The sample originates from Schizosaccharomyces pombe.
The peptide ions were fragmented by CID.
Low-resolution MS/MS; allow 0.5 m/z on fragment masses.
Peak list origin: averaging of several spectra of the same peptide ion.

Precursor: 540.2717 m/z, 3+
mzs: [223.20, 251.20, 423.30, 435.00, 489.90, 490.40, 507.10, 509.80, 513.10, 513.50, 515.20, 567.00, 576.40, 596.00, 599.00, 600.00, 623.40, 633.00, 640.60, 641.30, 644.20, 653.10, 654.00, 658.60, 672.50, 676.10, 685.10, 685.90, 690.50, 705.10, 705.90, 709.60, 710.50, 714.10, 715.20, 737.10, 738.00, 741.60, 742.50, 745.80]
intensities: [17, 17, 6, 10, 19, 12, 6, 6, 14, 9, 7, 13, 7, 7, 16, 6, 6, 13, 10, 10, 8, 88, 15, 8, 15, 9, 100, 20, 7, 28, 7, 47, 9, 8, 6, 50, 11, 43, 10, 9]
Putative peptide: HINM[Oxidation]EISRAQFEK
Match confidence: confident, 99%
Mods: oxidation on M4 | Bonds covered: 6 of 12 | Source protein: Iron-sulfur cluster biogenesis chaperone, mitochondrial (ssc1, P22774) | Position in protein: 338-350 | Organism: Schizosaccharomyces pombe
Annotation: 223.20: a2, 251.20: b2, 423.30: y3, 489.90: y8²⁺, 599.00: b10²⁺, 623.40: b5-H2O, 641.30: b5, 672.50: b11²⁺, 685.10: y11²⁺, 737.10: b12²⁺, 741.60: y12²⁺